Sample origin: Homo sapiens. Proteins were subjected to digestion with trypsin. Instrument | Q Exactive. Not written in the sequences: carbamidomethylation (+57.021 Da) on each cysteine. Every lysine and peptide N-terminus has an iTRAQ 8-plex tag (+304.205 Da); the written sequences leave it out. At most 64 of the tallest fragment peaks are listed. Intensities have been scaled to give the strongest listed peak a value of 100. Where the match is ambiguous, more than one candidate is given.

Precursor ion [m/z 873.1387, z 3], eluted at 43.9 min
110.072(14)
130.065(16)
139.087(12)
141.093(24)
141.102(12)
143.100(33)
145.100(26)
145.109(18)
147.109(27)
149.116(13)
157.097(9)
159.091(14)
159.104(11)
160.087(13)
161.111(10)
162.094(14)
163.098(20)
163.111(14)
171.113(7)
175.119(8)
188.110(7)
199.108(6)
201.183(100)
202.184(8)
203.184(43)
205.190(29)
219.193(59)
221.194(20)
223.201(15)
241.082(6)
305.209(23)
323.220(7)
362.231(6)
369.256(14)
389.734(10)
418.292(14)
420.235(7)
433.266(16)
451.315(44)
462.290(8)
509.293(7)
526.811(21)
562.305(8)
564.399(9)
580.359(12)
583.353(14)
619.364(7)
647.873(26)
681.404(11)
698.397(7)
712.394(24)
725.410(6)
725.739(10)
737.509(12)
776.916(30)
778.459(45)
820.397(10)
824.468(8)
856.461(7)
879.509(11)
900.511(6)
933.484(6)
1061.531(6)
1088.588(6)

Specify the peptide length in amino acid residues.
Length: 14 residues.

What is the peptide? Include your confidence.
KGEELEEEWTPTEK, 0.99

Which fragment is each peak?
imm W = 159.091, intact tag = 305.209, b1^2+ = 369.256, y4^2+ = 389.734, y1 = 451.315, b3^2+ = 462.290, b4^2+ = 526.811, y2 = 580.359, b5^2+ = 583.353, b6^2+ = 647.873, y3 = 681.404, b7^2+ = 712.394, b1 = 737.509, b8^2+ = 776.916, y4 = 778.459, y5 = 879.509